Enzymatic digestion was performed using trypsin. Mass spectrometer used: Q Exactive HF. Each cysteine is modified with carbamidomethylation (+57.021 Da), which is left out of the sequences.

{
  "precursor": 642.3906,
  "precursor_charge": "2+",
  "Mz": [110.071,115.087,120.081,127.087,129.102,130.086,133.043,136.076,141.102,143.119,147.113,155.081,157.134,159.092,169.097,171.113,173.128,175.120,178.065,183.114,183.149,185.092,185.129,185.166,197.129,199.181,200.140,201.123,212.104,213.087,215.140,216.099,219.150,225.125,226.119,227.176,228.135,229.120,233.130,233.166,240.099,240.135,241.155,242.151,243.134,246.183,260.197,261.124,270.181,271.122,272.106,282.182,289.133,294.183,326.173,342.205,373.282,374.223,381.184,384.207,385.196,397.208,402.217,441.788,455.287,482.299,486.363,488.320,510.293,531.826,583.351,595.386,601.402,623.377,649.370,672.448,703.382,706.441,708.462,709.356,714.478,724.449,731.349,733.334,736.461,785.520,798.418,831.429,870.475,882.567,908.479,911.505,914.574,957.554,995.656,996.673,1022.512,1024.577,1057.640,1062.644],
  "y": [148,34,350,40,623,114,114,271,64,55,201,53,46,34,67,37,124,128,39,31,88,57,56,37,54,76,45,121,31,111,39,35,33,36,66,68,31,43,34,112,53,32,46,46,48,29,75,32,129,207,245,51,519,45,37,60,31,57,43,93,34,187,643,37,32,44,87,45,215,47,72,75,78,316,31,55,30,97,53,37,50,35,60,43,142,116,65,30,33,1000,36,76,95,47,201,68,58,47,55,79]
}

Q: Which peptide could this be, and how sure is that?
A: CKIPALDLLIK
Chance of being right: 99%
Lower-ranked matches: n/a

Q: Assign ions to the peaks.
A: y8 (882.567), b3 (402.217), y1-18 (129.102), b2 (289.133), PALDLL internal (623.377), b2-17 (272.106), PALDL internal (510.293), b2-18 (271.122), y1 (147.113), y9 (995.656), PALD internal (397.208), LD-28 internal (201.123), y7 (785.520), a1 (133.043), y1-17 (130.086), b3-18 (384.207), y4 (486.363), y5 (601.402), b8 (911.505), LL-28 internal (199.181), y2 (260.197), LL internal (227.176), PA internal (169.097), b7 (798.418), PA-28 internal (141.102), LDL internal (342.205), a3 (374.223), AL internal (185.129), IPA internal (282.182), y6 (714.478), b9 (1024.577), AL-28 internal (157.134), LD internal (229.120), y8^2+ (441.788), b3-17 (385.196), LDLL internal (455.287), y3 (373.282)